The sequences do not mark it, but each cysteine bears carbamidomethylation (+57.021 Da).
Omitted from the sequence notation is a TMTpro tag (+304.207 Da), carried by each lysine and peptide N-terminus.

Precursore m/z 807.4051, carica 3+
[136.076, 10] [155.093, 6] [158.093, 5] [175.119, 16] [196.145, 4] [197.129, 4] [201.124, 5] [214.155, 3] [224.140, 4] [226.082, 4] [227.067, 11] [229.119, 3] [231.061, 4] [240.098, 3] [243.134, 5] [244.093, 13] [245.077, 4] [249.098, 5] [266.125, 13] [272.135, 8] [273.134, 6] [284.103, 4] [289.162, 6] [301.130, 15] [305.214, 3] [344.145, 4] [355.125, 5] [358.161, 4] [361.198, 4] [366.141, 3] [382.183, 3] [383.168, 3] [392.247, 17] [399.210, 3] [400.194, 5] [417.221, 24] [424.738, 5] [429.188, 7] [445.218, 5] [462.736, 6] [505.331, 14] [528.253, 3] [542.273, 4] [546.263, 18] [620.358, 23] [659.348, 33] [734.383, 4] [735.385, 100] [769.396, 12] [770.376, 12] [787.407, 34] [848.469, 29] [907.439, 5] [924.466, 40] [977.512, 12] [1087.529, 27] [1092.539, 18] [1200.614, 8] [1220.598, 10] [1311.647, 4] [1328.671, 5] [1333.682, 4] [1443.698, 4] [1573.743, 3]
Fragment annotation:
  175.12 y1 +R
  289.16 y2 +N
  417.22 y3 +Q
  546.26 y4 +E
  659.35 y5 +L
  787.41 y6 +Q
  924.47 y7 +H
  462.74 y7++
  1087.53 y8 +Y
  1200.61 y9 +L
  1328.67 y10 +Q
  1443.70 y11 +D
  392.25 b1 +S
  505.33 b2 +I
  620.36 b3 +D
  735.39 b4 +D
  848.47 b5 +L
  977.51 b6 +E
  1092.54 b7 +D
  1220.60 b8 +Q
  1333.68 b9 +L
  158.09 y1-NH3
  272.14 y2-NH3
  399.21 y3-H2O
  400.19 y3-NH3
  528.25 y4-H2O
  769.40 y6-H2O
  770.38 y6-NH3
  907.44 y7-NH3
  1311.65 y10-NH3
  201.12 internal-ID-CO
  227.07 internal-ED-H2O
  229.12 internal-ID
  231.06 internal-DD
  243.13 internal-LE
  244.09 internal-DQ
  245.08 internal-ED
  266.13 internal-HQ
  273.13 internal-YH-CO
  301.13 internal-YH
  344.15 internal-IDD
  358.16 internal-DLE
  429.19 internal-YHQ
  542.27 internal-QLYH
  136.08 imm. Y
  305.21 intact tag
Putative peptide: SIDDLEDQLYHQLEQNR (confident)
Mods: only the fixed ones
Mass error: -0.2 ppm
Cleavages seen: 16 of 16
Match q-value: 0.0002
From protein: Isoform 3 of Tropomyosin alpha-1 chain (Tpm1, P04692-3)
Protein positions: 252-268
Taxon: Rattus norvegicus
Residues whose order the peaks leave open: none

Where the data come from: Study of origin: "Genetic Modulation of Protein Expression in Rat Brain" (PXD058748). Sample source (organism): Rattus norvegicus. Experimental condition: material: whole brain. Proteolysis was carried out with trypsin. Acquired on Orbitrap Fusion with HCD.